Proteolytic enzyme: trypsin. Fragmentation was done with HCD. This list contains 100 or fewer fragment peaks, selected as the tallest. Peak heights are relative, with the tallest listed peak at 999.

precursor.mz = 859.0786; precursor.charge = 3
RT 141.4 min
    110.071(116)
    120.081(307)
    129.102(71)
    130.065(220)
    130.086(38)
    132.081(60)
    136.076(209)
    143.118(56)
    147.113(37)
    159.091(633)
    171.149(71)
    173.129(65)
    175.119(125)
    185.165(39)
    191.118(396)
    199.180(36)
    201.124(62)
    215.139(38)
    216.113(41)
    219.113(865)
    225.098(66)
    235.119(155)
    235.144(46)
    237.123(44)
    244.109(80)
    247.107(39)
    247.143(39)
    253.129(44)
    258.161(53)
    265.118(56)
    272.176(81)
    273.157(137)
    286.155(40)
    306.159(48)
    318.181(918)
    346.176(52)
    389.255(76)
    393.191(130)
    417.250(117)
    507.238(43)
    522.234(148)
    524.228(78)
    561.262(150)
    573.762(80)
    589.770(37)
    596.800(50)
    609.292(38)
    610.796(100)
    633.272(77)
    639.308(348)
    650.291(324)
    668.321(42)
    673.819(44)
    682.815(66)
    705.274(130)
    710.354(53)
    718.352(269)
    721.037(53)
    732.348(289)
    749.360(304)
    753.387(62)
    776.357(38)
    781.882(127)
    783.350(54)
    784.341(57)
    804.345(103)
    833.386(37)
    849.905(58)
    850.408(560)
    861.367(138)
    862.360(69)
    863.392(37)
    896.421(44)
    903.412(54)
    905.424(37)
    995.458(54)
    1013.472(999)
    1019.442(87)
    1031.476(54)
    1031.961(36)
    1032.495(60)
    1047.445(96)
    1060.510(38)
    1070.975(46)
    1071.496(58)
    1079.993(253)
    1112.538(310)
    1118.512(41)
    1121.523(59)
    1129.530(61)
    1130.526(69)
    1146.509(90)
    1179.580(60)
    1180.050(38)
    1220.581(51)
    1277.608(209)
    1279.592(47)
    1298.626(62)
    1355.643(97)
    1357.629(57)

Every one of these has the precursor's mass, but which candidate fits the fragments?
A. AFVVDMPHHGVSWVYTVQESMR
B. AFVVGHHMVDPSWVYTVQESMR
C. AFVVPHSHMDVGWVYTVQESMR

C, peptide AFVVPHSHMDVGWVYTVQESMR. Matching the b and y ions to the spectrum gives 20 for A, 20 for B and 25 for C.

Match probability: 99%
Peak annotations:
110.071,imm. H
120.081,imm. F
136.076,imm. Y
159.091,imm. W
173.129,TV-CO internal
175.119,y1
191.118,a2
201.124,TV internal
216.113,GW-CO internal
219.113,b2
225.098,HS internal
235.119,PH internal
237.123,YT-CO internal
244.109,GW internal
247.107,YT-H2O internal
247.143,FV internal
258.161,WV-CO internal
265.118,YT internal
286.155,WV internal
306.159,y2
318.181,b3
389.255,a4
393.191,y3
417.250,b4
507.238,y8(2+)
522.234,y4
561.262,b10(2+)
610.796,b11(2+)
633.272,y5-NH3
639.308,b12(2+)
650.291,y5
705.274,PHSHMD internal
732.348,b13(2+)
749.360,y6
781.882,b14(2+)
833.386,y7-NH3
850.408,y7
995.458,y8-H2O
1013.472,y8
1079.993,y18(2+)
1112.538,y9
1121.523,b10
1129.530,y19(2+)
1220.581,b11
1277.608,b12
1298.626,y10
1355.643,y11